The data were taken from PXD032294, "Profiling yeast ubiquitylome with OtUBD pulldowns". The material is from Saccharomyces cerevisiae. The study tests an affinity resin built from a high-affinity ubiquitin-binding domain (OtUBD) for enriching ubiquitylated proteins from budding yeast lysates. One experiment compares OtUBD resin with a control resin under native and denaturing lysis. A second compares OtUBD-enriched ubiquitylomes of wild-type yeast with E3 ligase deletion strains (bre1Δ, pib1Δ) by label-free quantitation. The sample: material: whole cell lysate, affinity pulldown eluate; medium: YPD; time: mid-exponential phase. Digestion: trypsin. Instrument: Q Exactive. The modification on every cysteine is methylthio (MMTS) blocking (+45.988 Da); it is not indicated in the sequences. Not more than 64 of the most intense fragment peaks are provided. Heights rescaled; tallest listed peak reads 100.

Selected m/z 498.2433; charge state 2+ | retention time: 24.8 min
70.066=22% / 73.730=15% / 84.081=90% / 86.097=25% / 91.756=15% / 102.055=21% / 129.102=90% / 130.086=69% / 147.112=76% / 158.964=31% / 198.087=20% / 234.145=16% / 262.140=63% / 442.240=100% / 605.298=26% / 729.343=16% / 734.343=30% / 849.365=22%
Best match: RAVDYEDK - very strong
PTMs: none
Precursor error: +0.1 ppm
Intensity explained: 78%
Bond coverage: 4 of 7
Protein: Vacuolar transporter chaperone complex subunit 4 (VTC4, P47075)
Protein's organism: Saccharomyces cerevisiae
Stretches of unproven order: R1-D4
Labelled peaks: {"b4": 442.240, "y1-H2O": 129.102, "Imm-K-NH3": 84.081, "y1": 147.112, "y1-NH3": 130.086, "y2": 262.140, "b6": 734.343, "b5": 605.298, "b7": 849.365, "Imm-E": 102.055}